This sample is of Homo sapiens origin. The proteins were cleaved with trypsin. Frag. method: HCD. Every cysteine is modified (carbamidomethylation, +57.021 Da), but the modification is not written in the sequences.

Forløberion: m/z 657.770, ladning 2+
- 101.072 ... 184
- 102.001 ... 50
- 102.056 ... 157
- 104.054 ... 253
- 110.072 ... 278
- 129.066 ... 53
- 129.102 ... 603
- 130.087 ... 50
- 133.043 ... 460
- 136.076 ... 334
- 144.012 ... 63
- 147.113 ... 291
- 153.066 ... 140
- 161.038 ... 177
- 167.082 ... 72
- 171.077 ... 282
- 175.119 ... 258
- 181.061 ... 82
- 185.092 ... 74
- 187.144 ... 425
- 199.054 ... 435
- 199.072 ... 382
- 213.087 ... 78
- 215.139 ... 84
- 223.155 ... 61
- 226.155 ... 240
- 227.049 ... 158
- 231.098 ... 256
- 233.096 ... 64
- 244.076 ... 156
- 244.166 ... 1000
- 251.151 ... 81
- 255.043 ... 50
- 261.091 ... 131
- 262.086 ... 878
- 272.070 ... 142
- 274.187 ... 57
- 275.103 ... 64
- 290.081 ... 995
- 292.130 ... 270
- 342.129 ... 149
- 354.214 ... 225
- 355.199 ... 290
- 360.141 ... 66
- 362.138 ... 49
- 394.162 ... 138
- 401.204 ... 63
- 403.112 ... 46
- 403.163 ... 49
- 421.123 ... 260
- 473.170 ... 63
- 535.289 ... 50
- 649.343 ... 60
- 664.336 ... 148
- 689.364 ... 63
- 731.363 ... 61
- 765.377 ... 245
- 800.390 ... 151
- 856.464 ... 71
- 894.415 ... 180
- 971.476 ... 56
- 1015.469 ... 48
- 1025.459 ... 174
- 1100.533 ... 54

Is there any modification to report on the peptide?
No modifications to list.

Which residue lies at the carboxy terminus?
Lysine, written K.

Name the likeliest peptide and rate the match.
CEMETEYQPK (almost certain, 99%)

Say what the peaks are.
[(101.072, "imm Q"), (102.056, "imm E"), (104.054, "imm M"), (129.102, "y1-18"), (130.087, "y1-17"), (133.043, "a1"), (136.076, "imm Y"), (147.113, "y1"), (213.087, "ET-18 internal"), (226.155, "y2-18"), (231.098, "ET internal"), (233.096, "EM-28 internal"), (244.166, "y2"), (261.091, "EM internal"), (262.086, "a2"), (272.070, "b2-18"), (290.081, "b2"), (292.130, "YQ internal"), (342.129, "ETE-18 internal"), (354.214, "y3-18"), (355.199, "y3-17"), (360.141, "ETE internal"), (362.138, "MET internal"), (394.162, "TEY internal"), (403.112, "b3-18"), (421.123, "b3"), (535.289, "y4"), (664.336, "y5"), (765.377, "y6"), (894.415, "y7"), (1025.459, "y8")]

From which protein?
PPP2R1A-PPP2R2A-interacting phosphatase regulator 1 (PABIR1, Q96E09), residues 206 to 215.